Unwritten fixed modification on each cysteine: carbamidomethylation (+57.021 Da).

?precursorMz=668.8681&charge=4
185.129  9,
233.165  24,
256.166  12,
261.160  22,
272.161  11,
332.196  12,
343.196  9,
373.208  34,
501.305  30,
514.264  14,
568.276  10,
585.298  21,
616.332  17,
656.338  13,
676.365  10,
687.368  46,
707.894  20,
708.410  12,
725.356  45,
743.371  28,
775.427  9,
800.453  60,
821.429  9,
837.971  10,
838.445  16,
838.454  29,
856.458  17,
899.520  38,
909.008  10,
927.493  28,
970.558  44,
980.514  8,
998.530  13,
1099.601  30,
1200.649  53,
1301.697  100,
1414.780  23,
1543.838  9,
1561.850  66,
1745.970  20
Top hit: SALQNAASIAALFLTTEAVIADKPEK
Estimated probability: 0.99
Chemical formula: C119H198N30O39; Matched intensity: 93%; Cleavages seen: 20 of 25; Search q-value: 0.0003; From protein: Chaperonin GroEL (groL1, A0ABY3Z162); Measured neutral mass: 2671.443 Da; Order not fixed by the main ion series: S1-L3, Q4-N5, P24-K26
Fragment ions: 185.129 int. AL; 233.165 int. LF-CO; 256.166 int. IAA; 261.160 int. LF; 272.161 b3; 332.196 int. ALF; 343.196 int. AASI; 373.208 y3; 501.305 y4; 514.264 b5; 568.276 b6-NH3; 585.298 b6; 616.332 y5; 656.338 b7; 687.368 y6; 707.894 y13++; 725.356 b8-H2O; 743.371 b8; 800.453 y7; 837.971 y15++; 838.445 b9-H2O; 856.458 b9; 899.520 y8; 909.008 y17++; 927.493 b10; 970.558 y9; 980.514 b11-H2O; 998.530 b11; 1099.601 y10; 1200.649 y11; 1301.697 y12; 1414.780 y13; 1543.838 y14-H2O; 1561.850 y14; 1745.970 y16

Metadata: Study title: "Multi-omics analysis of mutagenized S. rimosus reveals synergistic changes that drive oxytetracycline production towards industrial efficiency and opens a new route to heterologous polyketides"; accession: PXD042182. The biological source of the sample is Streptomyces rimosus subsp. rimosus. Conditions of this sample: material: cells. Protease for the digest: trypsin. Instrument used: Q Exactive HF. Charge deconvolution was applied to those fragments whose charge was readable.